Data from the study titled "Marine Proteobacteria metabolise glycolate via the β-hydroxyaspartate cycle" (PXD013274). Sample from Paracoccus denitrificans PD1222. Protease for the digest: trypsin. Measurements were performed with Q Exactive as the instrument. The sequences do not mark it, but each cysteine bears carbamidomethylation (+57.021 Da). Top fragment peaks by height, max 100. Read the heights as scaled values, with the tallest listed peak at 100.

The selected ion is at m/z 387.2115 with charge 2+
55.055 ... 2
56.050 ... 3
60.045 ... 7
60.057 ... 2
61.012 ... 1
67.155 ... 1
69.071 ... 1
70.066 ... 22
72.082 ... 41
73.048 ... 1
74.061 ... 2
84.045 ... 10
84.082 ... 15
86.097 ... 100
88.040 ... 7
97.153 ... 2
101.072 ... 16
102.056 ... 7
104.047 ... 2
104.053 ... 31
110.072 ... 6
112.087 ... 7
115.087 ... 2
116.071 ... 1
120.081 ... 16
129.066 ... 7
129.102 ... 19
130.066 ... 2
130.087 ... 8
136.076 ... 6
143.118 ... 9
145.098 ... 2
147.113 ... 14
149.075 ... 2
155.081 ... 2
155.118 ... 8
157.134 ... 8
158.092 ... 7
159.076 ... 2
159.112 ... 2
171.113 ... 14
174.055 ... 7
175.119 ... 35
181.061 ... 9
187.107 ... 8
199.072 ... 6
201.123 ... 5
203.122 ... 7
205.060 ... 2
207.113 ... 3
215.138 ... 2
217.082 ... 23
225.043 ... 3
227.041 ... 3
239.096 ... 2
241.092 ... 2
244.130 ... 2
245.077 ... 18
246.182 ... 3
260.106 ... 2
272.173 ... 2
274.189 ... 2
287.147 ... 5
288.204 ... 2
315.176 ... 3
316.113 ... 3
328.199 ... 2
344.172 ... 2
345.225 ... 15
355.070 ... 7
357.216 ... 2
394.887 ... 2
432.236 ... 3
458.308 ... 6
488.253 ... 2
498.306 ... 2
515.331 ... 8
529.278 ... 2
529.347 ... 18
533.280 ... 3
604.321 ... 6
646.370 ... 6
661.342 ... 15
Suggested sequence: DEALGLR
Est. probability: 98%
Lower-ranked matches: nothing close
Modifications: none | Mass error: +0.7 ppm | Share of listed intensity explained: 39% | Cleavages seen: 5 of 6 | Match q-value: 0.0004 | Protein: Uncharacterized protein (Pden_1983, A1B3I1) | Taxon: Paracoccus denitrificans | Neutral mass: 772.408 Da | Order not shown by the fragments: D1-E2
Fragment assignments: 175.119: y1, 288.204: y2, 345.225: y3, 458.308: y4, 529.347: y5, 245.077: b2, 316.113: b3, 158.092: y1-NH3, 328.199: y3-NH3, 88.040: a1, 217.082: a2, 84.045: imm E-H2O, 86.097: imm L/I, 102.056: imm E, 112.087: imm R-NH3